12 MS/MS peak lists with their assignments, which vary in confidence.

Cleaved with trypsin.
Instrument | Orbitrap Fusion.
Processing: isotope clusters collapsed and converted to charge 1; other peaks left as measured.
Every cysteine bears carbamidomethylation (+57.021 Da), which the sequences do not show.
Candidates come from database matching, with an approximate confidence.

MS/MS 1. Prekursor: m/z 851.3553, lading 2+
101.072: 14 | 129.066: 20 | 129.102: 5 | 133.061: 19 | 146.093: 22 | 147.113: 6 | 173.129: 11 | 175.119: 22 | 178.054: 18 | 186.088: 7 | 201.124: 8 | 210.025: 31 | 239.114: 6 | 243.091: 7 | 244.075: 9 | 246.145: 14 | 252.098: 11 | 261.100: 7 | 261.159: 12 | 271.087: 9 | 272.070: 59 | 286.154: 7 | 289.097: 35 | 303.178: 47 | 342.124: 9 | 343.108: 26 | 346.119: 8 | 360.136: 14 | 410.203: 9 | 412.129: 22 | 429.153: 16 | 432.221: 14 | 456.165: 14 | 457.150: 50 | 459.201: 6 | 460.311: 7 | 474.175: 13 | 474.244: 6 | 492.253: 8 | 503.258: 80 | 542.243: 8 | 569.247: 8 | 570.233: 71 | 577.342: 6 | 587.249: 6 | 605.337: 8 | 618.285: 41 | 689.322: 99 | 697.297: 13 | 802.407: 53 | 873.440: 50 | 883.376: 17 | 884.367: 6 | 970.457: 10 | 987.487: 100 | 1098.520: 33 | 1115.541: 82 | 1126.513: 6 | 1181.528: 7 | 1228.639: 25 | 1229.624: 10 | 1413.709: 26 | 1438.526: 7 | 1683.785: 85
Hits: no confident match

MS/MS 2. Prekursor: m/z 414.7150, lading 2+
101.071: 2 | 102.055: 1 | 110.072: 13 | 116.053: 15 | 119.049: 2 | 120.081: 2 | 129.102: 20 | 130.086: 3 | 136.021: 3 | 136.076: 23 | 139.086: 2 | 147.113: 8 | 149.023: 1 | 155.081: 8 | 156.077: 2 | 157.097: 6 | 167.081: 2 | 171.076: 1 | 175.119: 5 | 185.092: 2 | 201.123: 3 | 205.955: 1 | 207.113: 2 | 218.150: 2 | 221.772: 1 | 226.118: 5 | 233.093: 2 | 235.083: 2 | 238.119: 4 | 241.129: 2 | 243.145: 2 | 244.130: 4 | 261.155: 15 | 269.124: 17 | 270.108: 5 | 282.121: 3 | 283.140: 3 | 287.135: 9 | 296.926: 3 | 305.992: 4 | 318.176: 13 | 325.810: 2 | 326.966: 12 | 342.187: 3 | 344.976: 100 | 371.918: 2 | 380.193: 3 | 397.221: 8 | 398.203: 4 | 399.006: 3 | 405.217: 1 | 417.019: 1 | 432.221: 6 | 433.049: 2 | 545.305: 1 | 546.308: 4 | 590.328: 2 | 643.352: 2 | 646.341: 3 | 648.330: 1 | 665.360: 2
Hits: none found

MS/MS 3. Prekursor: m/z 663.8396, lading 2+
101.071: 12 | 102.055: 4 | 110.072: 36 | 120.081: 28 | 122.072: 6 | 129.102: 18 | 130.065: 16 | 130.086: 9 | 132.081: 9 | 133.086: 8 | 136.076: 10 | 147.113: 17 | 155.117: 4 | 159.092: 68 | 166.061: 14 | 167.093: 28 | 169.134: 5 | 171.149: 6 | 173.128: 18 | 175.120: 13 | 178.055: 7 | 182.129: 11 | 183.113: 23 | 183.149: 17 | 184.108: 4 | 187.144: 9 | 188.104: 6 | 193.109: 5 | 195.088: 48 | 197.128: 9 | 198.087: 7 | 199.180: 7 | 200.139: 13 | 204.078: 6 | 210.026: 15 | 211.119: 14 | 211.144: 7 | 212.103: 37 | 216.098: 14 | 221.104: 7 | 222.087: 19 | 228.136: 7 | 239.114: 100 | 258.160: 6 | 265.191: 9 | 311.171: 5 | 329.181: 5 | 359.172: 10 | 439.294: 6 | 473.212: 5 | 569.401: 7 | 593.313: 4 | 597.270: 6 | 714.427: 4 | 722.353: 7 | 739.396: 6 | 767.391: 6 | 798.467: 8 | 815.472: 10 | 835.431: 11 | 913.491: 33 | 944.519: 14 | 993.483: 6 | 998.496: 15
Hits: none found

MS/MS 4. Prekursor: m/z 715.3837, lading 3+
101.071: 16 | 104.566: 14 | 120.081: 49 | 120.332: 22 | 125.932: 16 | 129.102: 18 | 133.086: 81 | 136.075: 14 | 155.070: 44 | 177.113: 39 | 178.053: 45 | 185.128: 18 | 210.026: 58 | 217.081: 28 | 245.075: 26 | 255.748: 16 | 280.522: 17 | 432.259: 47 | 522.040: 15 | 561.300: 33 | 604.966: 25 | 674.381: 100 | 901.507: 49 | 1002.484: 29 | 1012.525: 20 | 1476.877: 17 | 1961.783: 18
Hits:
1. DESGFKGPALLQNILESGLR | 90%
Peak identities:
mz,ion
432.259,y4
561.300,y5
674.381,y6
901.507,y8
245.075,b2
1002.484,b10
1012.525,y9-NH3
217.081,a2
185.128,int AL
101.071,Q immonium
120.081,F immonium

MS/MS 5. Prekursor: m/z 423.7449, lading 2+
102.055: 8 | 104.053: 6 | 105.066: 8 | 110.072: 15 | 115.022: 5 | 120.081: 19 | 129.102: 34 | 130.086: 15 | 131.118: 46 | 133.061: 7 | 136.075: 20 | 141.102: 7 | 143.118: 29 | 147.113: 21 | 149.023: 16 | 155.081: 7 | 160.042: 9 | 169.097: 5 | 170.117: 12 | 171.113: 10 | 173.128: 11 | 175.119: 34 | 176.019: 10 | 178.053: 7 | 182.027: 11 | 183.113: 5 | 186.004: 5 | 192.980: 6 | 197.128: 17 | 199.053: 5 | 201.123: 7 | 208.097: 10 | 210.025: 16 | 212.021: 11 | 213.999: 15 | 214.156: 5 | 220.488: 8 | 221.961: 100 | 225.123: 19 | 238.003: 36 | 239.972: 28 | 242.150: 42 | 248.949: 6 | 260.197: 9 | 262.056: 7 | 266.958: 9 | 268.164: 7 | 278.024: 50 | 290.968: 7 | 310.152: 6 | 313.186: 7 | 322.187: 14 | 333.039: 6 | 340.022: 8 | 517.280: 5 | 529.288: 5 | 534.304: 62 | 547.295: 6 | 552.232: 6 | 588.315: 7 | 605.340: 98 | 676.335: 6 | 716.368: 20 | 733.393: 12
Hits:
1. LQAPYVR | 60%
Peak identities:
mz,ion
175.119,y1
534.304,y4
605.340,y5
733.393,y6
242.150,b2
313.186,b3
517.280,y4-NH3
588.315,y5-NH3
716.368,y6-NH3
225.123,b2-NH3
214.156,a2
136.075,Y immonium

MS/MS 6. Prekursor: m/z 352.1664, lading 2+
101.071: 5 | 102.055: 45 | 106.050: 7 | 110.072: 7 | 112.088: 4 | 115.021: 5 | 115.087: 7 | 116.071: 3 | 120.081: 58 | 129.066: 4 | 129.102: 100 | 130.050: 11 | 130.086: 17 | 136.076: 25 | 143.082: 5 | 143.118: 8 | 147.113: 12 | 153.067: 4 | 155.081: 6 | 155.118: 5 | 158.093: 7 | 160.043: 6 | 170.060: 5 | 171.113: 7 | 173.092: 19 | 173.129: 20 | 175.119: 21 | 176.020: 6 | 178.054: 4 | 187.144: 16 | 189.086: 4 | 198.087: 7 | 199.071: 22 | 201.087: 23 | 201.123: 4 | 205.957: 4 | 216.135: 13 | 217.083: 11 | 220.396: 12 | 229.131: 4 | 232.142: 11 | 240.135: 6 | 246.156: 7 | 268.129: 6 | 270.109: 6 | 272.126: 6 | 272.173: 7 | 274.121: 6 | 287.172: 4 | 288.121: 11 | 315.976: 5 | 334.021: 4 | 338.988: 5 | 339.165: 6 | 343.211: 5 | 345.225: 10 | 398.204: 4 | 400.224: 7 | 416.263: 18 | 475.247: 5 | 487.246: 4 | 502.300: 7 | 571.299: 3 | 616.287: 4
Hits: none found

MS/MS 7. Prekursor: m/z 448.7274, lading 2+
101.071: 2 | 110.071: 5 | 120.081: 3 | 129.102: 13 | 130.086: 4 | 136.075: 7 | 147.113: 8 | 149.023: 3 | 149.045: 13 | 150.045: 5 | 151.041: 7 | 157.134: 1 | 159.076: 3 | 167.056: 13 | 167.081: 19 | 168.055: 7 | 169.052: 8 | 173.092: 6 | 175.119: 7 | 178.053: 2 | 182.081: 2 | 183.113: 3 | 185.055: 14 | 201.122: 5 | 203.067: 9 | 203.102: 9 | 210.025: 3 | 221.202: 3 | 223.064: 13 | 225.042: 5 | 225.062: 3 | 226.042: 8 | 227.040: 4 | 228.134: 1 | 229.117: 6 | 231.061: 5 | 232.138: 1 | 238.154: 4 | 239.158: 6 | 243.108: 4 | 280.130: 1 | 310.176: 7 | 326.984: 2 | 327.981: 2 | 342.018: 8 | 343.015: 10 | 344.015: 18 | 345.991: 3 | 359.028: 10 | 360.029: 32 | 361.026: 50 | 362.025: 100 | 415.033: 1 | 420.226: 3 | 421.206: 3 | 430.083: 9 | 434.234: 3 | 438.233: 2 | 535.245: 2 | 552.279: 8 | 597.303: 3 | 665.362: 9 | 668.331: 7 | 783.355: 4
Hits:
1. LDAYTASR | 80%
Peak identities:
mz,ion
175.119,y1
434.234,y4
597.303,y5
668.331,y6
783.355,y7
229.117,b2
201.122,a2
136.075,Y immonium

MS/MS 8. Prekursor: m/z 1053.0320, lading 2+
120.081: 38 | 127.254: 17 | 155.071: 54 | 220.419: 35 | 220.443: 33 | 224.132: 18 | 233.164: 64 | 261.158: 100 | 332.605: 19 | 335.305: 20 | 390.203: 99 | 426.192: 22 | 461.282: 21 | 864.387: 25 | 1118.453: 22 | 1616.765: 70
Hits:
1. FLEVPQEALITTMQDNQK | 60%
Peak identities:
mz,ion
864.387,y7
1616.765,y14
261.158,b2
390.203,b3
233.164,a2
120.081,F immonium

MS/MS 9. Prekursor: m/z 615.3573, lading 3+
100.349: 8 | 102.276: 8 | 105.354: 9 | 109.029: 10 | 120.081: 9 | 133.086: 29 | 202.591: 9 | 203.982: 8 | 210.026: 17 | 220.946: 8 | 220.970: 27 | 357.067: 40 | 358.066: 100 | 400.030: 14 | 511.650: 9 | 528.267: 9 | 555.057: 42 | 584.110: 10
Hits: no peptide assigned

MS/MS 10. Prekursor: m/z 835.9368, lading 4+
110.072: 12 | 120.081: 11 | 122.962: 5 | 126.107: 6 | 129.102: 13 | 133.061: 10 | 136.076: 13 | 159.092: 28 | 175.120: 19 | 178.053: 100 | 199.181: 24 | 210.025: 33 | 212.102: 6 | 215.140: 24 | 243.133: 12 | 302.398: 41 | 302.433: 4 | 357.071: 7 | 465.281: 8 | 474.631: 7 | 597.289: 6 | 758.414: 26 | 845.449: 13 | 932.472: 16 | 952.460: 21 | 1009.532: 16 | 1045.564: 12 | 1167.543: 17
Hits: unassigned

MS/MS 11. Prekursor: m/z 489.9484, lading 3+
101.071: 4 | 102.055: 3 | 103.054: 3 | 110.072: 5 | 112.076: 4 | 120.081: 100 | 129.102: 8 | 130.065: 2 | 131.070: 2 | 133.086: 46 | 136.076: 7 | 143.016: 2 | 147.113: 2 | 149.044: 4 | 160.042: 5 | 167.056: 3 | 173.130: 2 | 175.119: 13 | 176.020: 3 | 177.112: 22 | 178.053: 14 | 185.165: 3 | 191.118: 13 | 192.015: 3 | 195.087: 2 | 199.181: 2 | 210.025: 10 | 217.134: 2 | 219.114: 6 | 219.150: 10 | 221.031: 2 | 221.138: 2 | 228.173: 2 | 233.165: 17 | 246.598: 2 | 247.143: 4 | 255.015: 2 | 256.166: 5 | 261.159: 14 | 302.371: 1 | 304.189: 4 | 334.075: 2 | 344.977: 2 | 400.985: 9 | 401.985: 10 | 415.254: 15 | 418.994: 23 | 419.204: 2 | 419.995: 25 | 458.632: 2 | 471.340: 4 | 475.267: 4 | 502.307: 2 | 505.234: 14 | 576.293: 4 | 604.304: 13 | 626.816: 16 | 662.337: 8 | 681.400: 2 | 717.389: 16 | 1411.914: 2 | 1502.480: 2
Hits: no peptide assigned

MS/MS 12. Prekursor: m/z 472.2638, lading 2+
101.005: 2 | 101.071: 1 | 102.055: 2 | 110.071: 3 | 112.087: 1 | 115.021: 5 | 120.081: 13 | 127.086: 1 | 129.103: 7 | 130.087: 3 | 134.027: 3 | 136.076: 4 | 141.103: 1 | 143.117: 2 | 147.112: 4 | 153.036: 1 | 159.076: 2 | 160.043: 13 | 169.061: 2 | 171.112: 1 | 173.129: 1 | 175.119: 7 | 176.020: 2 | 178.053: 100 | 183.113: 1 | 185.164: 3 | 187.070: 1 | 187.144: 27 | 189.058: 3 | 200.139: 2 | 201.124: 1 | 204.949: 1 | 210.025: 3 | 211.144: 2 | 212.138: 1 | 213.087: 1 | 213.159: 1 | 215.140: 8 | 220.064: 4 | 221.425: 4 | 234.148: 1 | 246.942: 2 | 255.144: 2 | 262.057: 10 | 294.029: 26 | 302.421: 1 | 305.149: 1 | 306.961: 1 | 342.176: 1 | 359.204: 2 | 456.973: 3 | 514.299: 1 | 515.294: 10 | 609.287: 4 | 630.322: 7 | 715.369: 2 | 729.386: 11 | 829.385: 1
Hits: none found